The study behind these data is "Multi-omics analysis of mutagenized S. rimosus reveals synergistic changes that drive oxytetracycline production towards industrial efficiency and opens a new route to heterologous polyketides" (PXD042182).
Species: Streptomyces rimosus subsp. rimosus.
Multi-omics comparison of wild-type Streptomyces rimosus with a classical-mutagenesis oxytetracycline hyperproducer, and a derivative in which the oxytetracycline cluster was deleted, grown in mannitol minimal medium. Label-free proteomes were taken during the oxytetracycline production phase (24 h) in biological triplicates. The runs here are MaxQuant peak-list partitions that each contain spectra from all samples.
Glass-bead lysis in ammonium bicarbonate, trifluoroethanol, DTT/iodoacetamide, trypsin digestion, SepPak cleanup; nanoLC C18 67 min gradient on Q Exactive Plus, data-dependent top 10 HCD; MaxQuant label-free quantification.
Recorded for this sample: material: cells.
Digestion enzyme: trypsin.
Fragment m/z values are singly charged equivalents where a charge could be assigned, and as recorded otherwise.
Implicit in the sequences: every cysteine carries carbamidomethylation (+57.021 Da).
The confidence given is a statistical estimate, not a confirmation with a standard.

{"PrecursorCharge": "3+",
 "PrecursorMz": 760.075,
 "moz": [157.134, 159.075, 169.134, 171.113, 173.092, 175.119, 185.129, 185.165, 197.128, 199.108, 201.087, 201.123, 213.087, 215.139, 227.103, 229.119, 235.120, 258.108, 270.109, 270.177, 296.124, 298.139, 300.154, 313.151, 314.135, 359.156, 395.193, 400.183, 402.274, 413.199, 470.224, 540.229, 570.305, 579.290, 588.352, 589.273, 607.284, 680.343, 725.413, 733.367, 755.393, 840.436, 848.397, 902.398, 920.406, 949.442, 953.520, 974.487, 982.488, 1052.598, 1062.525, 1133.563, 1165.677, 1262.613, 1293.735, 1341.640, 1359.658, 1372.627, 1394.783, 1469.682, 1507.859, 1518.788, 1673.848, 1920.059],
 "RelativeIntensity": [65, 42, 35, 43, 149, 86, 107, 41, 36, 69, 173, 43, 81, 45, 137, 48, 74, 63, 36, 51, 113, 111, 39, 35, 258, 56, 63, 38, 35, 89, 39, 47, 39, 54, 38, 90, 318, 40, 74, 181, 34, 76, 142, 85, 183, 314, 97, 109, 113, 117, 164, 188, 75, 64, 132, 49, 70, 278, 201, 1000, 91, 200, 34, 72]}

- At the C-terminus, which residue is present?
  K (lysine).

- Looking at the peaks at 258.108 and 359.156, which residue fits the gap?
  With a residue mass of 101.048, threonine (T) matches the gap of 101.048.

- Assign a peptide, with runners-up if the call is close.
  * AEGTPDTVITGAIVLDHWGVVK [confident, 99%]

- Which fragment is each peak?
  y4: 402.274
y5: 588.352
y6: 725.413
y7: 840.436
y8: 953.520
y9: 1052.598
y10: 1165.677
y12: 1293.735
y13: 1394.783
y14: 1507.859
y18: 1920.059
b2: 201.087
b3: 258.108
b4: 359.156
a2: 173.092
TPD-H2O internal: 296.124
TPD internal: 314.135

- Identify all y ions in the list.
  y4, y5, y6, y7, y8, y9, y10, y12, y13, y14 and y18.

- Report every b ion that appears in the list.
  b2, b3 and b4.

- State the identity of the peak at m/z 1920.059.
  m/z 1920.059 is assigned as y18, that is, the last 18 residues (PDTVITGAIVLDHWGVVK), charge 1+.

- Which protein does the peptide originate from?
  Urease subunit alpha (ureC, A0ABY3ZC36), residues 67 to 88.